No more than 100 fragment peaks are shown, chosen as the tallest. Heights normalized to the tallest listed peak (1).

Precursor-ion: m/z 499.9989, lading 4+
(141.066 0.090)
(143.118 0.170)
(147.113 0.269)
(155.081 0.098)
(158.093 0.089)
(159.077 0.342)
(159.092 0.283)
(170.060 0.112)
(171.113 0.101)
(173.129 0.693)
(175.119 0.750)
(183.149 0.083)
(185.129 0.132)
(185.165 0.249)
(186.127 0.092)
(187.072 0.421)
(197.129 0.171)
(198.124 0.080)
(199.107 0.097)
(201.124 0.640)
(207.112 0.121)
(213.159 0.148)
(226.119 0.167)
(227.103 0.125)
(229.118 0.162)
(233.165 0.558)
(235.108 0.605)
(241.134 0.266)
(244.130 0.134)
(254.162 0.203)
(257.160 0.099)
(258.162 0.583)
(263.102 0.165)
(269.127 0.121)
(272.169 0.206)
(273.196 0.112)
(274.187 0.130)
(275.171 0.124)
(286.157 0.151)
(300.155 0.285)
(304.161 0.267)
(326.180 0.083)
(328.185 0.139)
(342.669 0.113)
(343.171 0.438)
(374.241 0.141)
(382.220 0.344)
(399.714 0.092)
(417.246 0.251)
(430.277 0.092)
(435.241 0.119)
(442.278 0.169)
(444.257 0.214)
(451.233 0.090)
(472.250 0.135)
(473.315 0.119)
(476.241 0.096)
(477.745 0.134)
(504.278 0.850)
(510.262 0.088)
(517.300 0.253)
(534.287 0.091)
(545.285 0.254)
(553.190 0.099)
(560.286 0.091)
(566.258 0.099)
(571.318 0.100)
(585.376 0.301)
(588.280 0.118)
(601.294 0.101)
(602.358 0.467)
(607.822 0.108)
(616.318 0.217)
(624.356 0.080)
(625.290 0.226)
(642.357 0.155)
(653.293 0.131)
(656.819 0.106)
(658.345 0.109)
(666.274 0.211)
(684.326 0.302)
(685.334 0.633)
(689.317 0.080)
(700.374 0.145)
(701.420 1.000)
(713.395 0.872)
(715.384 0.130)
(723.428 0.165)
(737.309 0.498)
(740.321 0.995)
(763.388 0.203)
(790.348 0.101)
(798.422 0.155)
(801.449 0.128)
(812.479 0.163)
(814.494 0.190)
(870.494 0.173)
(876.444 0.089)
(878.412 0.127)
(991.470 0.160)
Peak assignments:
158.09: y1-NH3
175.12: y1
244.13: y4-NH3(2+)
254.16: b2
304.16: y2
382.22: b3
417.25: y3
504.28: y4
545.29: b4
560.29: y10(2+)
616.32: b5
763.39: b6
876.44: y8
878.41: b7
991.47: y9
Rank 1: RPQYAFN(+0.98)KDSGEVSLER (98%)
Formula: C86H133N25O30
Calculated mass: 1995.9650 Da
Cleavages seen: 12 of 16
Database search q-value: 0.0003
Protein's organism: Myxococcus xanthus
Order not shown by the fragments: R1-P2, S10-V13

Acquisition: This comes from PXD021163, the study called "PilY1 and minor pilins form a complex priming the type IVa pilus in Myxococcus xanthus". The specimen is from Myxococcus xanthus DK 1622. Experimental condition: strain: DK1622 derivative. For digestion, trypsin was used. Tandem mass spectra were obtained on Q Exactive.